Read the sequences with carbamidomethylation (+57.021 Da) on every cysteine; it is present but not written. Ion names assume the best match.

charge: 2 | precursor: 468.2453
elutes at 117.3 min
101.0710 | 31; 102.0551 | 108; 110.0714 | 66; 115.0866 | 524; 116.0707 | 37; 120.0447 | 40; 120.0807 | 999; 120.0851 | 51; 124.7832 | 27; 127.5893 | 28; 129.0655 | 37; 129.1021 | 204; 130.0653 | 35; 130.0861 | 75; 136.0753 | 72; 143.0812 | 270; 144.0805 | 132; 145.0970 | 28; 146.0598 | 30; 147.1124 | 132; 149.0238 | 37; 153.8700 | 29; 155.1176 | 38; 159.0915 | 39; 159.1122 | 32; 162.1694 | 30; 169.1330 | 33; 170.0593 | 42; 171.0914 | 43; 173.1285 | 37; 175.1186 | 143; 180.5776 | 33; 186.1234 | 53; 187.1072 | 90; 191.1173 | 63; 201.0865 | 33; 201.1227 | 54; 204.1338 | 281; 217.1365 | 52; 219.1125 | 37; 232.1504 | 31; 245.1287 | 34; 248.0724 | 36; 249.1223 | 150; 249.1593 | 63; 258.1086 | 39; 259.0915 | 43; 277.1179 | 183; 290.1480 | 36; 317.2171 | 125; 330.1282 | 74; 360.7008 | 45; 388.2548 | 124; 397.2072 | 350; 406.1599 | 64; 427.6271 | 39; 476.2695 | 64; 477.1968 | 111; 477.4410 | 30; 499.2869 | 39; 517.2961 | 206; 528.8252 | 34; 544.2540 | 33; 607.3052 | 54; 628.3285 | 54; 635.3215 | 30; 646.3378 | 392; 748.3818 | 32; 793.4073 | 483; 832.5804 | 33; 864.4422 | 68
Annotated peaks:
  147.1124 y1+ +K
  204.1338 y2+ +G
  317.2171 y3+ +I
  388.2548 y4+ +A
  517.2961 y5+ +E
  646.3378 y6+ +E
  793.4073 y7+ +F
  397.2072 y7++
  864.4422 y8+ +A
  143.0812 b2+ +AA
  290.1480 b3+ +F
  129.1021 y1-H2O+
  130.0861 y1-NH3+
  186.1234 y2-H2O+
  187.1072 y2-NH3+
  499.2869 y5-H2O+
  628.3285 y6-H2O+
  115.0866 a2+
  191.1173 int. AF-CO
  201.0865 int. EA
  219.1125 int. AF
  249.1223 int. FE-CO
  259.0915 int. EE
  277.1179 int. FE
  330.1282 int. EEA
  406.1599 int. FEE
  477.1968 int. AFEE
  102.0551 E immonium
  120.0807 F immonium
Likeliest peptide: AAFEEAIGK (high, 99%)
PTMs: none
Intensity explained: 74%

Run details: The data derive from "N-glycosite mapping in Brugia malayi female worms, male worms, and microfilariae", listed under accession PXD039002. Biological source: Brugia malayi. Experimental condition: material: whole worms; time: adult male; treatment: PNGase F deglycosylation in 18O water; extract: total tryptic peptides (no enrichment). The protease used was trypsin. The experiment used Q Exactive as its mass spectrometer.